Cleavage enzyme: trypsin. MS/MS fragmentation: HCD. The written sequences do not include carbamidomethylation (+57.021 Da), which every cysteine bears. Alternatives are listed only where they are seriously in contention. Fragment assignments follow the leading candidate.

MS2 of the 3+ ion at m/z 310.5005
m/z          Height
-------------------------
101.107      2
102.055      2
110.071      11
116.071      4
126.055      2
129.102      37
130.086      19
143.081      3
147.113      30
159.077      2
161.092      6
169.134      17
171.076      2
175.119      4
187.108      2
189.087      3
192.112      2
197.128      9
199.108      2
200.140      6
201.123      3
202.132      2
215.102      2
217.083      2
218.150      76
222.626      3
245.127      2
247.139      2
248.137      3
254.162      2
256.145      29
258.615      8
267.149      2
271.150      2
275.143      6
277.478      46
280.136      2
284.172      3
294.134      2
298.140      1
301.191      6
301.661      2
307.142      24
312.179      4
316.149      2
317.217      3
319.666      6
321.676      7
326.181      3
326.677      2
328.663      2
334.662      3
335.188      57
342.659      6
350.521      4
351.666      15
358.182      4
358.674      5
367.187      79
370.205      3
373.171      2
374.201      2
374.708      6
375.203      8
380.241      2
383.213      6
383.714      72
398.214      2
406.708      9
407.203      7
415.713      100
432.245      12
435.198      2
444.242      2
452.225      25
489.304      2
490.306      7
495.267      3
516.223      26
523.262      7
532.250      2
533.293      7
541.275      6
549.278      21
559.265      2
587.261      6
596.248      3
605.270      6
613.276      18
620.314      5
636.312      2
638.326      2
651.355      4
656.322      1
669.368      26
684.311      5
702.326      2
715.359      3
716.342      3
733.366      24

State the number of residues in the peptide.
8 residues in total.

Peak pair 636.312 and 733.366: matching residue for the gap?
Between the peaks lies a gap of 97.054, matching proline (P), for which the residue mass is 97.053.

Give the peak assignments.
147.11 → y1
218.15 → y2
636.31 → y5
733.37 → y6
367.19 → y6²⁺
245.13 → y6³⁺
415.71 → y7²⁺
277.48 → y7³⁺
197.13 → b2
129.10 → y1-H2O
130.09 → y1-NH3
200.14 → y2-H2O
201.12 → y2-NH3
316.15 → y3-NH3
669.37 → y6-CH4SO
715.36 → y6-H2O
716.34 → y6-NH3
335.19 → y6-CH4SO²⁺
358.18 → y6-H2O²⁺
358.67 → y6-NH3²⁺
383.71 → y7-CH4SO²⁺
406.71 → y7-H2O²⁺
407.20 → y7-NH3²⁺
169.13 → a2
516.22 → int(PRM(ox)D)
587.26 → int(PRM(ox)DA)
613.28 → int(PPRM(ox)D)
684.31 → int(PPRM(ox)DA)
101.11 → K immonium

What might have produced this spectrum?
1. VPPRM(ox)DAK: confident, 99%